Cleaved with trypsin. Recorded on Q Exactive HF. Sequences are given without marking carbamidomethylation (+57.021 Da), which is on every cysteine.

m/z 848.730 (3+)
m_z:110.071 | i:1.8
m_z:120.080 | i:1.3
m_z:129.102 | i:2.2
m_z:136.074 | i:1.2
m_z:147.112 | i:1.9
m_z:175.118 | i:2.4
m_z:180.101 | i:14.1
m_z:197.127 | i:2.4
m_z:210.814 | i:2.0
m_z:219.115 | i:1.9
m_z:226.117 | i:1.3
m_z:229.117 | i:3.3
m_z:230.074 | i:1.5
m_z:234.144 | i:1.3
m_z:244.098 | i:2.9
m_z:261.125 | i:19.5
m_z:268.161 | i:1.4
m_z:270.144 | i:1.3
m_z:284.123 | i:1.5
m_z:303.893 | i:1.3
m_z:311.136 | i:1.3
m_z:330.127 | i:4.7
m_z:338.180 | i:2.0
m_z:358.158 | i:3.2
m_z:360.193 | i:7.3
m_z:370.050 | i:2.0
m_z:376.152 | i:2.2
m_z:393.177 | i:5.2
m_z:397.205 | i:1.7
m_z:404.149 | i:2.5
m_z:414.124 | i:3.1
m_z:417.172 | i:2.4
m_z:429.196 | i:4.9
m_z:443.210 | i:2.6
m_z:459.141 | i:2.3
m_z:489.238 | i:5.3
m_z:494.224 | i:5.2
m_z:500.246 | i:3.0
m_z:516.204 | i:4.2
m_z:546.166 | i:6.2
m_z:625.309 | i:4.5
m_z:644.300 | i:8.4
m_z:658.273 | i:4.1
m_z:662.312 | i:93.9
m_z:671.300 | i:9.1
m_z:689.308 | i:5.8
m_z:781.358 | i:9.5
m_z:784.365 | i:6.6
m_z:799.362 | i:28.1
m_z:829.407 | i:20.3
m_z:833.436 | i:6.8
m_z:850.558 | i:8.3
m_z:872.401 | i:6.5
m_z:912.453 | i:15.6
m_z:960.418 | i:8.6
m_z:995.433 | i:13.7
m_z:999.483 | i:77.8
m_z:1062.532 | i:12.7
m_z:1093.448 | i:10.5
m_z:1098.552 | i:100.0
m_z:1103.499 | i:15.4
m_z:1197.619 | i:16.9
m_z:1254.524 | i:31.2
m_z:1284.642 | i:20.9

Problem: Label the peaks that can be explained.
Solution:
- imm(H), 110.07
- y1-H2O, 129.10
- y1, 147.11
- b2-CH4SO, 197.13
- VE internal, 229.12
- ND internal, 230.07
- b2, 261.13
- PAT internal, 270.14
- EEA internal, 330.13
- SLH internal, 338.18
- VEE internal, 358.16
- b3, 360.19
- y3-NH3, 376.15
- y3, 393.18
- VEEA internal, 429.20
- EEAI internal, 443.21
- NDDN internal, 459.14
- b4, 489.24
- y4, 494.22
- y9++, 500.25
- PATMD internal, 516.20
- y6-H2O, 644.30
- y6, 662.31
- b6-H2O, 671.30
- b6, 689.31
- y7-H2O, 781.36
- y7, 799.36
- y8, 912.45
- y9, 999.48
- y10, 1098.55
- y11, 1197.62
- y12, 1284.64

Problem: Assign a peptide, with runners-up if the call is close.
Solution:
1) LM(+15.99)VEEAINDDNSVVSLHPATMDK	99%

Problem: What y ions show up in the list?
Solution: y1, y3, y4, y6, y7, y8, y9, y10, y11 and y12.

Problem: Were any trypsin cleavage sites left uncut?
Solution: The peptide contains none.